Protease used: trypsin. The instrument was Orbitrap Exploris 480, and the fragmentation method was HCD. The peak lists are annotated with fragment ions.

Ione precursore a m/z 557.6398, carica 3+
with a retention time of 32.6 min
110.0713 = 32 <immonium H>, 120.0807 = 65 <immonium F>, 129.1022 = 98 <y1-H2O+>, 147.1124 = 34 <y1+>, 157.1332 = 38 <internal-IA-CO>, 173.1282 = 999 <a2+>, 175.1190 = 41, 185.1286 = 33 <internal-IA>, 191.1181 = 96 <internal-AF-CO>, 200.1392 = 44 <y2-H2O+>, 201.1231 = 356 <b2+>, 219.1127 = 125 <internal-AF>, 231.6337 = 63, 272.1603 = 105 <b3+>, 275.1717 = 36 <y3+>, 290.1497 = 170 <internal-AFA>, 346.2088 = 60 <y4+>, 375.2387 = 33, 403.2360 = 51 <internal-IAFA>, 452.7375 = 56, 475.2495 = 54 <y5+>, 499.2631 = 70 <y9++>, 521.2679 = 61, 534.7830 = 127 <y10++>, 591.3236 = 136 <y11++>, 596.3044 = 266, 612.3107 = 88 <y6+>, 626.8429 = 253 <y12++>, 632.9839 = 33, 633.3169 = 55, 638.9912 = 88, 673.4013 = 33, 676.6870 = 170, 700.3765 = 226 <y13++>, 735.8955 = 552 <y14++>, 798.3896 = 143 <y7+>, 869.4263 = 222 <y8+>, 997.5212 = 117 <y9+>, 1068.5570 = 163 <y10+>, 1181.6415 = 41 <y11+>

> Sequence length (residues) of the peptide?
Length: 16 residues.

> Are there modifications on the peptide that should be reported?
No, there is none to report.

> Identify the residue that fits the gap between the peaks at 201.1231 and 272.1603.
The step is 71.0372; alanine (A) has residue mass 71.0371 and matches it.

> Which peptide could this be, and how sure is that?
SIAFAIAKAWHEAGAK (0.99)

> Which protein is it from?
Enoyl-[acyl-carrier-protein] reductase [NADH] (Amuc_1642, B2UM18), residues 21 to 36.

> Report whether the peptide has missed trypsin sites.
1, C-terminal to K8.

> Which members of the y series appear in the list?
y1, y3, y4, y5, y6, y7, y8, y9, y10, y11, y12, y13 and y14.